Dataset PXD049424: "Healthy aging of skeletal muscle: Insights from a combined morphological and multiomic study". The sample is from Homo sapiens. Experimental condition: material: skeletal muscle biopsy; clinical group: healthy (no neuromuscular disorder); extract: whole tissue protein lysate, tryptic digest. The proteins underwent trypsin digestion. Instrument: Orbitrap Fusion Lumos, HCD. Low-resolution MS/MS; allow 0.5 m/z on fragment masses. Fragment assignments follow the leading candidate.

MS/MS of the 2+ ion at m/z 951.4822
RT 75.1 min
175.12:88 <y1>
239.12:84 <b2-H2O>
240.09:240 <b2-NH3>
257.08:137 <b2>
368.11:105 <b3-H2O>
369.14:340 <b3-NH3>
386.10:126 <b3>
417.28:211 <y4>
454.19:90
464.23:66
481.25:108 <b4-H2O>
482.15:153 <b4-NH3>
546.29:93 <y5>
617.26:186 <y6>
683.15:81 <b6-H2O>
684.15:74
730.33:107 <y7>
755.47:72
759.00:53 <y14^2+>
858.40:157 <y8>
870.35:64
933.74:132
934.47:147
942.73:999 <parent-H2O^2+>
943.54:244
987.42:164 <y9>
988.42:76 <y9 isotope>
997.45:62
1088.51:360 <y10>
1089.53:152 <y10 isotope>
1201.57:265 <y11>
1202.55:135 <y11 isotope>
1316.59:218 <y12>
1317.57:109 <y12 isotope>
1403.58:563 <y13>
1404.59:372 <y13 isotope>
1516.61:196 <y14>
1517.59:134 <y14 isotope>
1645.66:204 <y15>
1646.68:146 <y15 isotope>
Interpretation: QQEISDLTEQIAEGGKR - secure, 99%
Chemical formula: C78H132N24O31
Mass error: +0.4 ppm
Matched intensity: 87%
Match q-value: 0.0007
Cleavage: one end was not made by the enzyme
Order not shown by the fragments: G14-K16